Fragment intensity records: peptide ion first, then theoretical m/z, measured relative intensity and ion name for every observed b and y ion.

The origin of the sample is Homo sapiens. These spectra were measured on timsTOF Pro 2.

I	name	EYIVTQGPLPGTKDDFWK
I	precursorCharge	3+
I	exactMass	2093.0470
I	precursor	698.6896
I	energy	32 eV
293.113 32.8 b2 | 333.192 37.3 y2 | 406.197 27.6 b3 | 419.708 21.6 y6++ | 480.261 8.2 y3 |
498.743 39.6 y8++ | 505.266 15.7 b4 | 547.269 64.9 y9++ | 595.287 19.4 y4 | 652.338 59.7 y11++ |
680.848 100.0 y12++ | 744.878 36.6 y13++ | 795.402 70.2 y14++ | 838.409 8.2 y6 | 844.936 30.6 y15++ |
901.478 9.0 y16++ | 939.457 21.6 y7 | 1093.531 41.0 y9 | 1206.615 15.7 y10 | 1303.668 7.5 y11 |
1360.690 15.7 y12

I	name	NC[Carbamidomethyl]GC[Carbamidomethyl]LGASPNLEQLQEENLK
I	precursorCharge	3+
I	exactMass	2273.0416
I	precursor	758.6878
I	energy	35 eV
275.081 27.3 b2 | 332.102 33.8 b3 | 437.237 100.0 y7++ | 501.267 66.2 y8++ | 503.282 66.2 y4 |
605.217 48.0 b5 | 632.325 49.3 y5 | 727.878 64.9 y12++ | 733.276 13.0 b7 | 760.384 27.3 y6 |
820.308 13.0 b8 | 873.468 14.3 y7 | 1000.491 63.6 y18++ | 1001.526 68.8 y8 | 1031.403 29.9 b10 |
1130.569 29.9 y9 | 1144.487 66.2 b11 | 1243.653 72.7 y10

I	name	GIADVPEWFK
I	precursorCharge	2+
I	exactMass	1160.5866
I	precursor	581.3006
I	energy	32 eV
357.177 82.4 b4 | 456.245 33.8 b5 | 480.261 45.9 y3 | 609.303 81.1 y4 | 706.356 68.9 y5 |
805.424 100.0 y6 | 868.420 43.2 b8 | 920.451 81.1 y7 | 991.488 47.3 y8